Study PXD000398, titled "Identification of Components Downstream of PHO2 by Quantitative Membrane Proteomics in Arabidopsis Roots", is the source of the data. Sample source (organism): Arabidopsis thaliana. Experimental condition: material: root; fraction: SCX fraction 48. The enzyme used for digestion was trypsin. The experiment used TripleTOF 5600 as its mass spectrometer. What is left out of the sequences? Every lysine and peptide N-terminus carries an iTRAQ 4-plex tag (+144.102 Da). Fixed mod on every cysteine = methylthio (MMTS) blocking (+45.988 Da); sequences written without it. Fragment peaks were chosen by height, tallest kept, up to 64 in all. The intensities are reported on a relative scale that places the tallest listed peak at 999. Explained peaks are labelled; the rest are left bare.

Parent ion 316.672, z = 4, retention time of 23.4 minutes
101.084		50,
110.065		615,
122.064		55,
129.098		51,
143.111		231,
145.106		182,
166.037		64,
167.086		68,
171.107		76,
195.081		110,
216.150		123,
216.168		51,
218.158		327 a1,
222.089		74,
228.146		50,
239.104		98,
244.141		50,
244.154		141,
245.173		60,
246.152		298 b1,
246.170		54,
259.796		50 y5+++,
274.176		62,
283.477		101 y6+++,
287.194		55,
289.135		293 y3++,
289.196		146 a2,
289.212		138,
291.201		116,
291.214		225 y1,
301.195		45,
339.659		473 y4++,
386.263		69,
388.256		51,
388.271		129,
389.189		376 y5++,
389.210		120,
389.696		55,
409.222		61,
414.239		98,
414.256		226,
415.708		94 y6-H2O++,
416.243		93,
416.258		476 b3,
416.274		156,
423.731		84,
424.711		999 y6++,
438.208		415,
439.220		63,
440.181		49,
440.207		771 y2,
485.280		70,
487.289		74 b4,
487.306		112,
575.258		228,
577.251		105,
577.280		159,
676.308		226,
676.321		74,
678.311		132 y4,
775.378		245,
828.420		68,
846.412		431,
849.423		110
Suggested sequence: TAVAVTHCK
ID confidence: firm
Calculated mass: 1262.6719 Da | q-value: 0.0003 | Neutral mass: 1262.659 Da | Order not fixed by the main ion series: A2-V3